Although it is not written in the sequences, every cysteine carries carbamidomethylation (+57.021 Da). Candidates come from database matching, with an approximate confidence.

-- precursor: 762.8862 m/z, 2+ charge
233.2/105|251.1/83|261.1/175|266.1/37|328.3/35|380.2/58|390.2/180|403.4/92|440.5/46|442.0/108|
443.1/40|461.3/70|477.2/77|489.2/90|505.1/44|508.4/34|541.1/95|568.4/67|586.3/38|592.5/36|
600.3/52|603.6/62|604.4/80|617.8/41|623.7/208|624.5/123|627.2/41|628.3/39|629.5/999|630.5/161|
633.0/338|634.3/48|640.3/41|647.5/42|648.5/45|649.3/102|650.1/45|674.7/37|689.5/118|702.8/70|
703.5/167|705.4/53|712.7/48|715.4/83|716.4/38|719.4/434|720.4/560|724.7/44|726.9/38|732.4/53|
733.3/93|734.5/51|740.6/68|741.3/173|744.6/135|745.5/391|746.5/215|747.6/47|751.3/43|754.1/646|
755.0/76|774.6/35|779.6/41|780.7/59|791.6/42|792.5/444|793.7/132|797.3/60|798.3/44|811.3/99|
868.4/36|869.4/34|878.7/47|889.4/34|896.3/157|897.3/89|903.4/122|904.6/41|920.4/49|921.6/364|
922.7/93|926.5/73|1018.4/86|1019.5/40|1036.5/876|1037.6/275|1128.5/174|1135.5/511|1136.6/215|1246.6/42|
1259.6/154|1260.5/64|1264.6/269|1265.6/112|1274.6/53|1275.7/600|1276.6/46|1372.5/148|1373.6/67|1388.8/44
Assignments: 266.1 -> y2; 403.4 -> y3; 629.5 -> y5; 792.5 -> y6; 921.6 -> y7; 1036.5 -> y8; 1135.5 -> y9; 568.4 -> y9 2+; 1264.6 -> y10; 633.0 -> y10 2+; 689.5 -> y11 2+; 261.1 -> b2; 390.2 -> b3; 489.2 -> b4; 604.4 -> b5; 733.3 -> b6; 896.3 -> b7; 1259.6 -> b10; 1372.5 -> b11; 1018.4 -> y8-H2O; 1246.6 -> y10-H2O; 586.3 -> b5-H2O; 715.4 -> b6-H2O; 233.2 -> a2; 868.4 -> a7; 754.1 -> p-H2O 2+; 630.5 -> y5 iso1; 716.4 -> b6-H2O iso1; 897.3 -> b7 iso1; 922.7 -> y7 iso1; 1037.6 -> y8 iso1; 1136.6 -> y9 iso1; 1260.5 -> b10 iso1; 1265.6 -> y10 iso1; 1373.6 -> b11 iso1
Likeliest peptide: FLEVDEYPEHIK[+6.0201]
Match confidence: firm, 99%
Modified residues: a heavy SILAC label on K12
Chemical formula: C65[13C]6H103N15O22
Calculated monoisotopic mass: 1523.7603 Da
Mass error: -1.6 ppm
Share of listed intensity explained: 54%
Cleavages seen: 10 of 11
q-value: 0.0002
Protein's organism: Mus musculus

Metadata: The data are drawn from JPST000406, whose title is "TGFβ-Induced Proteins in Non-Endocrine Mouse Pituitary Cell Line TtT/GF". Sample from Mus musculus. The sample: strain: TtT/GF; material: cultured cells; silac mix: vehicle (light) and TGFβ (heavy); fraction: fraction 4. Proteins were proteolysed with trypsin. Analysis was carried out on LTQ Orbitrap. Fragments were measured at unit resolution, so match them within 0.5 m/z.